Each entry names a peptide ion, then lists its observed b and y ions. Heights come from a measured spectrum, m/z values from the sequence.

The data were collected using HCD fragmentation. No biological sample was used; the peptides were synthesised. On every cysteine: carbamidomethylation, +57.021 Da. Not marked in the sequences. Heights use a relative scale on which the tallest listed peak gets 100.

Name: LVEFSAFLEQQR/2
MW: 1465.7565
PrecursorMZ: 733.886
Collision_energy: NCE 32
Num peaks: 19
175.12 13 y1
213.16 88 b2
303.18 10 y2
342.20 39 b3
410.72 2 y6 2+
431.24 28 y3
489.27 3 b4
560.28 50 y4
576.30 2 b5
647.34 4 b6
673.36 59 y5
677.34 3 y11 2+
794.41 2 b7
820.43 79 y6
891.47 60 y7
978.50 100 y8
1125.57 68 y9
1254.61 75 y10
1353.68 4 y11

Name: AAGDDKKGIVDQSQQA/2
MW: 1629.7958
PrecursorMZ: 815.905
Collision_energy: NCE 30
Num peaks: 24
143.08 23 b2
200.10 55 b3
218.11 64 y2
346.17 23 y3
430.16 27 b5
433.20 18 y4
558.25 27 b6
561.26 27 y5
658.84 14 y12 2+
676.29 14 y6
686.35 32 b7
707.35 50 b14 2+
716.36 32 y13 2+
743.37 9 b8
744.87 23 y14 2+
771.38 100 b15 2+
775.36 14 y7
780.39 27 y15 2+
856.45 45 b9
955.52 64 b10
1070.55 68 b11
1198.61 32 b12
1285.64 27 b13
1413.70 23 b14

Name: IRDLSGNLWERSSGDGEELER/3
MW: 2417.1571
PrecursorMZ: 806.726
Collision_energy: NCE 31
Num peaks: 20
175.12 67 y1
270.19 11 b2
385.22 11 b3
417.25 11 y3
546.29 11 y4
617.79 22 y11 2+
670.86 11 b11 2+
732.35 78 y6
756.40 22 b7
843.91 100 b15 2+
869.48 22 b8
936.95 22 b17 2+
960.94 22 y17 2+
1001.47 33 b18 2+
1017.48 22 y18 2+
1055.56 11 b9
1074.99 44 y19 2+
1078.46 22 y10
1122.53 33 b20 2+
1184.61 11 b10

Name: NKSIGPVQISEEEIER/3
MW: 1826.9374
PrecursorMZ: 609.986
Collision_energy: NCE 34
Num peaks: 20
175.12 22 y1
243.15 9 b2
299.17 15 b6 2+
304.16 10 y2
330.18 4 b3
348.71 6 b7 2+
412.73 1 b8 2+
417.25 14 y3
443.26 6 b4
500.28 38 b5
546.29 21 y4
597.34 3 b6
675.33 35 y5
696.40 23 b7
804.37 29 y6
824.46 25 b8
891.41 100 y7
1004.49 45 y8
1132.55 11 y9
1231.62 1 y10

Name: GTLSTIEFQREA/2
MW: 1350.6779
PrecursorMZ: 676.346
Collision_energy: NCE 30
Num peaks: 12
159.08 4 b2
272.16 17 b3
375.20 15 y3
446.73 3 y7 2+
460.24 7 b5
503.26 19 y4
631.82 3 b11 2+
650.33 51 y5
779.37 100 y6
892.45 60 y7
993.50 41 y8
1080.53 36 y9

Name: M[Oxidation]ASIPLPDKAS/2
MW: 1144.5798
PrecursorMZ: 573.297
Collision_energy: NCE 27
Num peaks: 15
106.05 3 y1
219.08 40 b2
305.18 4 y3
306.11 15 b3
364.20 5 y7 2+
419.20 10 b4
420.21 2 y4
516.25 2 b5
517.26 41 y5
520.78 5 b10 2+
629.33 4 b6
727.40 100 y7
840.48 9 y8
927.51 16 y9
969.51 2 b9

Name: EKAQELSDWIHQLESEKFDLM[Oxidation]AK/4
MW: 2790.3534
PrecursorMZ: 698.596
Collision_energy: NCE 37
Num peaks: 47
147.11 46 y1
218.15 66 y2
258.14 39 b2
329.18 56 b3
365.19 41 y3
370.69 5 y6 2+
434.73 22 y7 2+
457.24 12 b4
478.27 78 y4
499.25 2 y8 2+
531.26 22 y13 3+
542.77 20 y9 2+
586.28 17 b5
593.30 73 y5
607.29 10 y10 2+
630.99 5 y15 3+
663.83 12 y11 2+
669.33 17 b11 2+
699.37 22 b6
727.86 20 y12 2+
733.36 10 b12 2+
740.36 100 y6
786.40 2 b7
789.90 5 b13 2+
796.39 66 y13 2+
845.41 7 y21 3+
852.93 12 y14 2+
854.42 12 b14 2+
868.46 22 y7
882.42 5 b22 3+
897.94 5 b15 2+
901.43 22 b8
945.97 10 y15 2+
962.46 10 b16 2+
997.50 10 y8
1003.49 10 y16 2+
1047.00 17 y17 2+
1084.53 20 y9
1087.51 10 b9
1103.55 5 y18 2+
1168.07 7 y19 2+
1200.59 7 b10
1213.58 12 y10
1326.66 17 y11
1337.65 2 b11
1454.72 7 y12
1591.78 5 y13

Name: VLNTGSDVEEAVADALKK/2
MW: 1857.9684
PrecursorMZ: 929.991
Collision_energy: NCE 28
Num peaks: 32
147.11 7 y1
213.16 22 b2
275.21 14 y2
327.20 21 b3
388.29 7 y3
428.25 16 b4
459.33 24 y4
485.27 5 b5
572.30 3 b6
574.36 14 y5
645.39 35 y6
687.33 14 b7
716.37 9 y14 2+
744.46 15 y7
766.89 27 y15 2+
786.40 6 b8
815.50 10 y8
823.92 100 y16 2+
880.46 24 y17 2+
915.44 7 b9
944.54 26 y9
1044.48 5 b10
1073.58 49 y10
1115.52 5 b11
1172.65 23 y11
1214.59 5 b12
1287.68 26 y12
1374.71 21 y13
1431.73 38 y14
1471.69 2 b15
1532.78 17 y15
1646.82 7 y16

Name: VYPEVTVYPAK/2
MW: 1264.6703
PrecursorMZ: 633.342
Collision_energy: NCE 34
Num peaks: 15
147.11 17 y1
218.15 11 y2
263.14 15 b2
315.20 100 y3
478.27 60 y4
489.23 6 b4
502.28 71 y9 2+
577.33 14 y5
583.81 3 y10 2+
678.38 49 y6
689.35 23 b6
777.45 73 y7
906.49 48 y8
1003.55 57 y9
1166.61 1 y10

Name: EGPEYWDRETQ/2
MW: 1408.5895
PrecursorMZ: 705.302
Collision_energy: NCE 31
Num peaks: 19
147.08 28 y1
187.07 3 b2
248.12 13 y2
284.12 8 b3
413.17 5 b4
499.22 2 y7 2+
533.27 19 y4
576.23 5 b5
612.27 41 y9 2+
640.78 5 y10 2+
648.29 42 y5
762.31 2 b6
834.37 100 y6
997.44 61 y7
1033.44 2 b8
1126.48 15 y8
1162.48 4 b9
1223.53 4 y9
1263.53 4 b10